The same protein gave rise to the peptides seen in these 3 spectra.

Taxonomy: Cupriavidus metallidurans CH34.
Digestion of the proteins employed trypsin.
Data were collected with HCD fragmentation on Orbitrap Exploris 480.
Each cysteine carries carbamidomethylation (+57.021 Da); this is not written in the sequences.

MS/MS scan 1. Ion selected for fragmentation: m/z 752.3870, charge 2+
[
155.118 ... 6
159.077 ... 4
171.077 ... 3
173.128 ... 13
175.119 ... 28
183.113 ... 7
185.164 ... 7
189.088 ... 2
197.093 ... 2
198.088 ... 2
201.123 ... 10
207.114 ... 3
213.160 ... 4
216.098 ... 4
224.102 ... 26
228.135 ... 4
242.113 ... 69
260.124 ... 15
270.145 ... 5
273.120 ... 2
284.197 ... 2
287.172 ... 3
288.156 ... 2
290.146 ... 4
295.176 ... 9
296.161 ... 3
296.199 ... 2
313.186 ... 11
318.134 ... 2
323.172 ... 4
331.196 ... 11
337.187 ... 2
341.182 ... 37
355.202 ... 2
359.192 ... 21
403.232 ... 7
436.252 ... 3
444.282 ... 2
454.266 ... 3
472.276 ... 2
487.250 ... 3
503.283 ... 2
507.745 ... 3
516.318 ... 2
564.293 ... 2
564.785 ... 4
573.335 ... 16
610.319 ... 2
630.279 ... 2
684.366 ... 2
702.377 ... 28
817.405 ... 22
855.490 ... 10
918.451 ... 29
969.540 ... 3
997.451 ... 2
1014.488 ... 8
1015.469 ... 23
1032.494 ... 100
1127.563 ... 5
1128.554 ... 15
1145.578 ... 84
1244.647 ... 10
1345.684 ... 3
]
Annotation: {"175.119": "y1", "290.146": "y2", "403.232": "y3", "516.318": "y4", "573.335": "y5", "702.377": "y6", "817.405": "y7", "918.451": "y8", "1032.494": "y9", "1145.578": "y10", "1244.647": "y11", "1345.684": "y12", "159.077": "b2", "260.124": "b3", "359.192": "b4", "472.276": "b5", "273.120": "y2-NH3", "684.366": "y6-H2O", "1014.488": "y9-H2O", "1015.469": "y9-NH3", "507.745": "y9-H2O 2+", "1127.563": "y10-H2O", "1128.554": "y10-NH3", "564.293": "y10-H2O 2+", "564.785": "y10-NH3 2+", "242.113": "b3-H2O", "341.182": "b4-H2O", "454.266": "b5-H2O", "331.196": "a4", "444.282": "a5", "171.077": "int. ST-H2O", "173.128": "int. TV-CO", "183.113": "int. TV-H2O", "185.164": "int. VI-CO", "189.088": "int. ST", "198.088": "int. NT-H2O", "201.123": "int. TV", "213.160": "int. VI", "216.098": "int. NT", "228.135": "int. IN", "270.145": "int. STV-H2O", "284.197": "int. GLL", "288.156": "int. STV"}
ID: ASTVINTDEGLLDR
Posterior probability: 99%

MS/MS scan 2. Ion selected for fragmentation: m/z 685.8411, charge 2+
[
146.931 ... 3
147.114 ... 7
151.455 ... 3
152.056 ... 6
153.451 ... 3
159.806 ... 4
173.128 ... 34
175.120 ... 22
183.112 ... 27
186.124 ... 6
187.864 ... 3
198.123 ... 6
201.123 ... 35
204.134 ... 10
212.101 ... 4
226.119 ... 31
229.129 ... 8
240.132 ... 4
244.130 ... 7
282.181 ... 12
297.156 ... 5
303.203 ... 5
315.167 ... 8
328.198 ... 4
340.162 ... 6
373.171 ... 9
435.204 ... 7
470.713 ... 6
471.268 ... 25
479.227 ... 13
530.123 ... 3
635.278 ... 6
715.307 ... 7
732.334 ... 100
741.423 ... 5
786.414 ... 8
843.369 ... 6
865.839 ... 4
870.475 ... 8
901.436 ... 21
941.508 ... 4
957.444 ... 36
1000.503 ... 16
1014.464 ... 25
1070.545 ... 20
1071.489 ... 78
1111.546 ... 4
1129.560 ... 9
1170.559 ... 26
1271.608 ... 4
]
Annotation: {"175.120": "y1", "435.204": "y3", "635.278": "y5", "732.334": "y6", "957.444": "y8", "479.227": "y8 2+", "1014.464": "y9", "1071.489": "y10", "1170.559": "y11", "1271.608": "y12", "201.123": "b2", "715.307": "y6-NH3", "843.369": "y7-NH3", "470.713": "y8-NH3 2+", "183.112": "b2-H2O", "282.181": "b3-H2O", "173.128": "a2", "198.123": "int. PQ-CO", "212.101": "int. GGP", "226.119": "int. PQ", "297.156": "int. QPA", "315.167": "int. TVGG", "340.162": "int. GGPQ"}
ID: VTVGGPQPAEMER
Posterior probability: 99%
Likely interfering peptide: SGVEVDTVDGPAAR (2+, m/z 686.84): b3 244.130, b4 373.171, y5 471.268, y8 786.414, y9 901.436, y10 1000.503

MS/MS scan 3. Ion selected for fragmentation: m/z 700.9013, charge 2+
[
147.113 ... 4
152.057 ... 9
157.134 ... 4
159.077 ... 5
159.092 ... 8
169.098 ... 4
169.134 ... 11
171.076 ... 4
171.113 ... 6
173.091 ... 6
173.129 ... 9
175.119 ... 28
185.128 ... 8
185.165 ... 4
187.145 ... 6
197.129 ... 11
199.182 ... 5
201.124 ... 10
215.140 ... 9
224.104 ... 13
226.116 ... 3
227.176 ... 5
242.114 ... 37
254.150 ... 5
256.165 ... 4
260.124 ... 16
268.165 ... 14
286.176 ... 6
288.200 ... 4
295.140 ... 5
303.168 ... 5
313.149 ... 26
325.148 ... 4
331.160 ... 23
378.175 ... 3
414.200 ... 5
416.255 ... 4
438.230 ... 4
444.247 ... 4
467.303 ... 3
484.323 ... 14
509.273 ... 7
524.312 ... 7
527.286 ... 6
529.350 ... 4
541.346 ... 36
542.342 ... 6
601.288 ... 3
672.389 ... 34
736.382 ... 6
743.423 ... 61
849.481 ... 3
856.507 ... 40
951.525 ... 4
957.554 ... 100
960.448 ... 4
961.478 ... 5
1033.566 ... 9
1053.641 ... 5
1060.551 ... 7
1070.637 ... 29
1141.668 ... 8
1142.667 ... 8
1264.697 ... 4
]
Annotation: {"175.119": "y1", "288.200": "y2", "484.323": "y4", "541.346": "y5", "672.389": "y6", "743.423": "y7", "856.507": "y8", "957.554": "y9", "1070.637": "y10", "1141.668": "y11", "159.077": "b2", "260.124": "b3", "331.160": "b4", "444.247": "b5", "242.114": "b3-H2O", "313.149": "b4-H2O", "527.286": "b6-H2O", "303.168": "a4", "157.134": "int. AI-CO", "169.134": "int. PV-CO", "173.091": "int. TA", "185.128": "int. AI", "187.145": "int. IT-CO", "197.129": "int. PV", "215.140": "int. IT", "254.150": "int. GPV", "268.165": "int. TAI-H2O", "286.176": "int. TAI", "1142.667": "y11 M+1"}
ID: ASTAITLAMGPVIR
Posterior probability: 99%

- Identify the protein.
  argininosuccinate lyase (argH, Q1LEA9).

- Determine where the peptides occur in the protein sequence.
  ASTVINTDEGLLDR (51-64), ASTAITLAMGPVIR (307-320), VTVGGPQPAEMER (457-469).

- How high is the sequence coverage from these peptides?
  The sequence coverage is 41 of 508 residues, equal to 8%.